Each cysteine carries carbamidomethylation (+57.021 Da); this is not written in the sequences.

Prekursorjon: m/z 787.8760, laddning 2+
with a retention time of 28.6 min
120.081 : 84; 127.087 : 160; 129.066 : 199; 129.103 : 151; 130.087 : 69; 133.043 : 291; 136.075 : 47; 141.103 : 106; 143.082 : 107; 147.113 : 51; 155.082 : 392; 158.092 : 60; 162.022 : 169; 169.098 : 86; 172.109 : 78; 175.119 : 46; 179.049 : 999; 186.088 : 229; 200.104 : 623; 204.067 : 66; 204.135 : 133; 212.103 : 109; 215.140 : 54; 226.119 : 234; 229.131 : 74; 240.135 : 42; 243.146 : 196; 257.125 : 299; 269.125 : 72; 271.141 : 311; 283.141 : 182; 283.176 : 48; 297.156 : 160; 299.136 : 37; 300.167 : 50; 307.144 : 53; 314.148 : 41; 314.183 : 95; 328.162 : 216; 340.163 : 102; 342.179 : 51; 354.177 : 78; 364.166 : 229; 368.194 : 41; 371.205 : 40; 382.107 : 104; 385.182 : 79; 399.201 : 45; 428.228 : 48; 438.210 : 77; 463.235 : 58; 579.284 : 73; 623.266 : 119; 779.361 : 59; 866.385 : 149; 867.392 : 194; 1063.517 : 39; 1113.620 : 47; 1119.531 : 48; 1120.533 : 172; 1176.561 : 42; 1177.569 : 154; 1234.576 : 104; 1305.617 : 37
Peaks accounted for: none
Top hit: no peptide assigned

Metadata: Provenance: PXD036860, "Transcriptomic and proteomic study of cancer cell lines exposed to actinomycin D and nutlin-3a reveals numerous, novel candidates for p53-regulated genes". Organism: Homo sapiens. Experimental condition: strain: A549; time: 48 h; medium: DMEM + 10% FBS 24 h, then serum-free DMEM 24 h. The sample was digested using trypsin. Instrument: Q Exactive; fragmentation: HCD.